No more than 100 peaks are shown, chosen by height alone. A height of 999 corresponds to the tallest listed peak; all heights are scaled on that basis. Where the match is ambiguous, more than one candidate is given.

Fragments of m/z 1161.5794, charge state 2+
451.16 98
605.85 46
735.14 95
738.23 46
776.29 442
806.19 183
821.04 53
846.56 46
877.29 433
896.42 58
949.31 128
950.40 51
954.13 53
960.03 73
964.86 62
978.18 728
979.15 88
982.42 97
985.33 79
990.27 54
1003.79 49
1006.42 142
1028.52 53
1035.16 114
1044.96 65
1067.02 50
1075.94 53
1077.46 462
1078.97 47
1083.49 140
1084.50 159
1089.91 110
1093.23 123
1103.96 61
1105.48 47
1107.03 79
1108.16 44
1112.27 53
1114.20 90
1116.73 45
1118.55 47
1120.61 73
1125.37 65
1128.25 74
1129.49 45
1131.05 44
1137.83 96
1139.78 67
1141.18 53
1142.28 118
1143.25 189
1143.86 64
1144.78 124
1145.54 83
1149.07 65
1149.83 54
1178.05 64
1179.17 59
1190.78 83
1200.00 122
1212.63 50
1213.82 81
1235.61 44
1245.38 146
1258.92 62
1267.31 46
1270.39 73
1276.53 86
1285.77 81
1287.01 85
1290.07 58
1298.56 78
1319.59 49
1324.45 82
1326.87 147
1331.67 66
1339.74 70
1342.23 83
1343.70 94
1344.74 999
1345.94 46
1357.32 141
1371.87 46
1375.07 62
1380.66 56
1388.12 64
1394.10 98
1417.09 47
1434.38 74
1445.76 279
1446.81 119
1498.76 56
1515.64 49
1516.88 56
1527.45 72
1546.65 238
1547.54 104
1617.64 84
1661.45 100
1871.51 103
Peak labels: 451.16 y1 +K[TMTpro], 776.29 y4 +PDI, 1006.42 y6 +ET, 1077.46 y7 +A, 1344.74 y10 +PAV, 1445.76 y11 +T, 1516.88 y12 +A, 1067.02 y17++, 735.14 b5, 806.19 b6 +A, 978.18 b8 +AT, 1245.38 b11 +PAV, 1546.65 b14 +AET, 1871.51 b17 +PDI, 1498.76 y12-H2O, 1128.25 b10-H2O, 1298.56 b12-H2O, 877.29 y5 or b7, 979.15 b8 isotope, 1345.94 y10 isotope, 1446.81 y11 isotope, 1547.54 b14 isotope
First choice: [Acetyl]-M[Oxidation]TEWEAATPAVAETPDIK[TMTpro]
Estimated probability: 0.98
Mods: acetylation on the N-terminus, oxidation on M1 and a TMTpro tag on K18; Formula: C96[13C]7H161N21[15N]2O35S; Monoisotopic mass: 2321.1422 Da; Backbone bonds with an ion: 9 of 17; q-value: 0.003; Protein: Small ribosomal subunit protein uS7 (Rps5, P97461); Protein positions: 1-18; Species: Mus musculus

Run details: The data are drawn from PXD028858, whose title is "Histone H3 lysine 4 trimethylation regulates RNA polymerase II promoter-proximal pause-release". Taxon: Mus musculus. Recorded for this sample: strain: E14 embryonic stem cells, DPY30-mAID; material: cells; extract: immunoprecipitate; mixed conditions: vehicle (DMSO) 0 h and auxin 8 h; anti-RNA polymerase II and IgG control pull-downs. The peptides result from digestion with trypsin. Run on Orbitrap Fusion Lumos, fragmented with CID. Fragment masses are of low resolution, good to about 0.5 m/z.